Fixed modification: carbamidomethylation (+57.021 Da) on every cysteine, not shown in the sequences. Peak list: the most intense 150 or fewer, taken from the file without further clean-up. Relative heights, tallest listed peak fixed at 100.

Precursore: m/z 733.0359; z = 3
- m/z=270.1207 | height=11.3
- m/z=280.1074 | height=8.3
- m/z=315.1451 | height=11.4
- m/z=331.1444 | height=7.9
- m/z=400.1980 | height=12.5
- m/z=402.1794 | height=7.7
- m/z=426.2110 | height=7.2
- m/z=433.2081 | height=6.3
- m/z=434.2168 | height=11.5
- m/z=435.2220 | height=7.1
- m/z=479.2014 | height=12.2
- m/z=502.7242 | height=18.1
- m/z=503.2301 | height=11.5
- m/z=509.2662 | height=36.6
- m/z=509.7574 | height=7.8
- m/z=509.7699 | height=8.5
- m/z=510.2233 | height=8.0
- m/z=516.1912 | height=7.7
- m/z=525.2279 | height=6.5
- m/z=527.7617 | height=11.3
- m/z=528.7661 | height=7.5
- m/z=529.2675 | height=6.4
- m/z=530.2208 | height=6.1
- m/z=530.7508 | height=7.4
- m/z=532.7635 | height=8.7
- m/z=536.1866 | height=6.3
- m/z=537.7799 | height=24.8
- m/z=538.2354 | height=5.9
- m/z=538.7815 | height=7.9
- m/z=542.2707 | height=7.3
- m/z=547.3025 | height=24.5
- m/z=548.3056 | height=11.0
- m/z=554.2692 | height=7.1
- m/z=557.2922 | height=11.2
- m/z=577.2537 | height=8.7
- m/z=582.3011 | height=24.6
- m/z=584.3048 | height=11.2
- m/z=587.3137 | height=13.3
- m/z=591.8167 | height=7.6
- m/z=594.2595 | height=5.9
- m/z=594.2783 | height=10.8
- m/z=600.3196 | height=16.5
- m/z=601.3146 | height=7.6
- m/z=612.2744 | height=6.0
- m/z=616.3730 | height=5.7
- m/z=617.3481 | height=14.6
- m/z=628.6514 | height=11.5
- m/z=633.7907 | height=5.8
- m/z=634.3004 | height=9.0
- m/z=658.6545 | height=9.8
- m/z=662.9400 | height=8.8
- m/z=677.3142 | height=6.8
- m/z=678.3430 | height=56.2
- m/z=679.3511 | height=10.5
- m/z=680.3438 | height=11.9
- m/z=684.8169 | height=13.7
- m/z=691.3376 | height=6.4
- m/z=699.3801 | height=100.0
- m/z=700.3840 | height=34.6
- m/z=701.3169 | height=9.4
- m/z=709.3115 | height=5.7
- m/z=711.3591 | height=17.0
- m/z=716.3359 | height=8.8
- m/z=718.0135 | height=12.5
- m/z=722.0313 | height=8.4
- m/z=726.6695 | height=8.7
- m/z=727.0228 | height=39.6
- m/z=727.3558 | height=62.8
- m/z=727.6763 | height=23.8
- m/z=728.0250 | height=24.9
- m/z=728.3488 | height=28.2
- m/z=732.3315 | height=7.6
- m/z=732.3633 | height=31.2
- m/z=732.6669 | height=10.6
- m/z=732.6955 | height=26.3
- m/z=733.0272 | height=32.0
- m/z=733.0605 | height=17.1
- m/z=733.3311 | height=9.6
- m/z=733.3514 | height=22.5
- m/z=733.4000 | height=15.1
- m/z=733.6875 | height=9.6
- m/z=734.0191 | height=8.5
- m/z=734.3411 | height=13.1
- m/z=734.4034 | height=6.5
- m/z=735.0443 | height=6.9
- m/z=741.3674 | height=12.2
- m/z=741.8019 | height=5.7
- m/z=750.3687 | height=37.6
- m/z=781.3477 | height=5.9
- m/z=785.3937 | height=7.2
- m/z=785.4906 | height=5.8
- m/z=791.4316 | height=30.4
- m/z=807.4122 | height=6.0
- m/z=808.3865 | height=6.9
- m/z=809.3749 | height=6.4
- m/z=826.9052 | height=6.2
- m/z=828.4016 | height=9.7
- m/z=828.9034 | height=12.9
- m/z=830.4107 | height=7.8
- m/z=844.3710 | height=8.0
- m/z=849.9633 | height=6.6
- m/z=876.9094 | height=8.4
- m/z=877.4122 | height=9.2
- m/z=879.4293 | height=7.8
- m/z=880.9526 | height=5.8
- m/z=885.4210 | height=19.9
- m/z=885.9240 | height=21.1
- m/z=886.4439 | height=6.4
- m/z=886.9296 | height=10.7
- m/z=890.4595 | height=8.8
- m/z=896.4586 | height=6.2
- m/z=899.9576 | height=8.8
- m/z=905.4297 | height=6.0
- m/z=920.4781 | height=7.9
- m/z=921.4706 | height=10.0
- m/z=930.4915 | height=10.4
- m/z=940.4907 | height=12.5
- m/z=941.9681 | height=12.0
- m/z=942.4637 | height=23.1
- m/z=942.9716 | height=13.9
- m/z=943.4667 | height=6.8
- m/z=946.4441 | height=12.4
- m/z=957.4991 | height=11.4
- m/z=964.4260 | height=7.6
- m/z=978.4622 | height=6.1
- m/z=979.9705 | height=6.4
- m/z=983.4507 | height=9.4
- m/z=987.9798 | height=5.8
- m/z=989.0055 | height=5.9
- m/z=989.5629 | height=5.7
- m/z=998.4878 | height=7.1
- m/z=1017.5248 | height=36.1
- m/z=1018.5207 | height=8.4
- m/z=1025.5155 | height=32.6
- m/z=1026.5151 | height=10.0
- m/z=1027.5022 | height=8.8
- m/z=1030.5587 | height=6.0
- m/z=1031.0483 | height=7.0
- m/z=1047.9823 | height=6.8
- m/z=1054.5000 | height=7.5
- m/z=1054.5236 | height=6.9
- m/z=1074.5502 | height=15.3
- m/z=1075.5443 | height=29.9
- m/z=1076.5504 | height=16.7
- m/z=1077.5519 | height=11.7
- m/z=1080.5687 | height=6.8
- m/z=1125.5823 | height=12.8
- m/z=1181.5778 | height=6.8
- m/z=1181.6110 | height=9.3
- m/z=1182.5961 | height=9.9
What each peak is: 479.2014 y4 | 844.3710 y7 +HLD | 1054.5000 y9 +PL | 527.7617 y9++ | 684.8169 y11++ +WQ | 728.3488 y12++ +S | 828.4016 y14++ +SL | 885.4210 y15++ +N | 941.9681 y16++ +I | 315.1451 b2 +QW | 542.2707 b4 +IN | 876.9094 y15-NH3++ | 612.2744 b5-NH3 | 879.4293 b15-H2O++ | 727.0228 precursor-H2O+++ | 727.3558 precursor-NH3+++ | 733.0272 precursor+++ | 828.9034 y14++ isotope | 877.4122 y15-NH3++ isotope | 885.9240 y15++ isotope | 942.4637 y16++ isotope | 942.9716 y16++ 2nd isotope | 943.4667 y16++ 3rd isotope
Likeliest peptide: QWINSLSWQPLHLDGSCR
Match confidence: 0.90
PTMs: only the fixed ones
Matched intensity: 20%
Precursor neutral mass: 2196.086 Da
Residues whose order the peaks leave open: Q1-W2, S5-L6, W8-Q9, P10-L11, H12-D14, G15-R18
Likely co-fragmented peptide: YHVTVVPGDGVGPELMLCVR, charge 3, m/z 733.37; its peaks: 400.1980 b3 | 434.2168 y3 | 547.3025 y4 | 678.3430 y5 | 699.3801 b6 | 1017.5248 y8

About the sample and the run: organism=Adineta vaga. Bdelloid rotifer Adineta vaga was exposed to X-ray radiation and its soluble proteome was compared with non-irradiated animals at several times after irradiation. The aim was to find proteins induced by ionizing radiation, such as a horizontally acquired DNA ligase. Conditions of this sample: material: whole animal soluble protein extract. Proteins were digested with trypsin. Spectrometer: timsTOF Pro.